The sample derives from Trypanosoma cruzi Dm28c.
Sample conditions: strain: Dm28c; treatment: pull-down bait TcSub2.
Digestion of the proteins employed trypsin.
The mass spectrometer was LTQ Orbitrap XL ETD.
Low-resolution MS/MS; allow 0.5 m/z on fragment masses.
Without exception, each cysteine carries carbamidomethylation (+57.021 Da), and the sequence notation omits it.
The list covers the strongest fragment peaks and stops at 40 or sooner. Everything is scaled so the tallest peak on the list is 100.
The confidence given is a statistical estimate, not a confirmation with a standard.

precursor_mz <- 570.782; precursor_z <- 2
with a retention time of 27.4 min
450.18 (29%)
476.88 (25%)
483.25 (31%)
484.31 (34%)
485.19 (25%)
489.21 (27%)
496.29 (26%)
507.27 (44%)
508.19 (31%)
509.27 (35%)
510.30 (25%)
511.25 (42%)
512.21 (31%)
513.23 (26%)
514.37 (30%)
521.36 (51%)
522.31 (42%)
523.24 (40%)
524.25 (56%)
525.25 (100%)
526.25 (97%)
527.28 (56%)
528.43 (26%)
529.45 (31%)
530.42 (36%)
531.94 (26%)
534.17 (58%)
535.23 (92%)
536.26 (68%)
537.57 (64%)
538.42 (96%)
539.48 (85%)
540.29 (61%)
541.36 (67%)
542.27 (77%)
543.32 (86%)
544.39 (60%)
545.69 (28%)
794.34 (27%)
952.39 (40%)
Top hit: TSASSSVAMTAK (very likely, 90%)
Formula: C45H81N13O19S
Calculated mass: 1139.5492 Da
Matched intensity: 9%
Observed mass: 1139.549 Da
Order taken from the database: T1-S2, A3-S4, S5-A8, M9-K12
Peak assignments: 450.18 = y4, 794.34 = y8, 952.39 = y10, 476.88 = y10^2+, 521.36 = y5 or b6